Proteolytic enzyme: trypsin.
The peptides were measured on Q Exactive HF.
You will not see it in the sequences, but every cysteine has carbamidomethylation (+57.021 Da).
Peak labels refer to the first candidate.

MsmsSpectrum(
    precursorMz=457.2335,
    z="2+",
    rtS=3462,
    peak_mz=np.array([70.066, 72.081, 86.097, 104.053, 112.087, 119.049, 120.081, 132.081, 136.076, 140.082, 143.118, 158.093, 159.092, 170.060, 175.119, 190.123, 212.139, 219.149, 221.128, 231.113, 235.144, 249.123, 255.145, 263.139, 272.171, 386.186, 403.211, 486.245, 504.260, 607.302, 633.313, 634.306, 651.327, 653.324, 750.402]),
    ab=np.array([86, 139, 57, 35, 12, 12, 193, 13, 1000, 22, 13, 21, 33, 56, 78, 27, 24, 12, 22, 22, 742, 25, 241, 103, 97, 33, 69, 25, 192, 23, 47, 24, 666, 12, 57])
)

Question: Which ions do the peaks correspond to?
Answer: 136.076 = Y immonium, 235.144 = a2, 651.327 = y5, 255.145 = y2-NH3, 120.081 = F immonium, 504.260 = y4, 72.081 = V immonium, 263.139 = b2, 272.171 = y2, 70.066 = P immonium, 175.119 = y1, 403.211 = y3, 750.402 = y6, 633.313 = y5-H2O, 104.053 = M immonium, 386.186 = y3-NH3, 249.123 = int(FT), 486.245 = y4-H2O, 634.306 = y5-NH3, 221.128 = int(FT-CO), 231.113 = int(FT-H2O), 158.093 = y1-NH3, 112.087 = R-NH3 immonium

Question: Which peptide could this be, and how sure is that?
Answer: {"YVFTMPR": 0.99}

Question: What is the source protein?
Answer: Alpha-2-macroglobulin (DPMN_107739, A0A9D4K7I7), residues 26 to 32.

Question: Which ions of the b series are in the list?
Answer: b2.